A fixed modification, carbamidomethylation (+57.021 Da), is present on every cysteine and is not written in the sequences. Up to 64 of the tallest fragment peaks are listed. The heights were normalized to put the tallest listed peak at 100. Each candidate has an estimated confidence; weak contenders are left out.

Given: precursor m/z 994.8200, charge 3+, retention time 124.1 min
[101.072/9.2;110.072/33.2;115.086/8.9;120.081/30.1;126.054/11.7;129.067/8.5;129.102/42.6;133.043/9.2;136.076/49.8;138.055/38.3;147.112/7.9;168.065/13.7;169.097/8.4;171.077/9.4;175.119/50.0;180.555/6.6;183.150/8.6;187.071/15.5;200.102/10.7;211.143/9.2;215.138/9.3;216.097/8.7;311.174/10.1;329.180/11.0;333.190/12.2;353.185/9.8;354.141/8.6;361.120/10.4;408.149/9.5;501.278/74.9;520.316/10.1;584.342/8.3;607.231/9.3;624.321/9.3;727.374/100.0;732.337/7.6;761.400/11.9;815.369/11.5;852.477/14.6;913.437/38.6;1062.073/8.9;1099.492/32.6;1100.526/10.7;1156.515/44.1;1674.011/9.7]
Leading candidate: LTNLQLAQSQVCEAGAAAGGEGEPEPAGTR (strong)
Modifications: only the fixed ones | Formula: C122H200N38O47S | Theoretical neutral mass: 2981.4149 Da | Precursor error: +7.8 ppm | Share of listed intensity explained: 53% | Cleavages seen: 9 of 29 | Protein match: Adhesion G protein-coupled receptor A2 (ADGRA2, Q96PE1) | Organism: Homo sapiens | Measured neutral mass: 2981.438 Da
Peak annotations: 101.072 (Q immonium), 129.067 (internal AG), 133.043 (C(cam) immonium), 169.097 (internal PA), 175.119 (y1), 187.071 (internal GE), 200.102 (internal AQ), 215.138 (b2), 216.097 (internal TN), 311.174 (b3-H2O), 329.180 (b3), 333.190 (y3), 361.120 (internal CEA), 501.278 (y5), 727.374 (y7), 913.437 (y9), 1099.492 (y11), 1156.515 (y12)

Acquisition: The sample was prepared from Homo sapiens. The sample: material: fibroblast cells; treatment: interleukin 1-beta; extract: nuclear protein fraction; method: data-dependent LC-MS/MS, Q Exactive, label-free. The peptides come from proteins digested with trypsin. Ion dissociation was performed by HCD.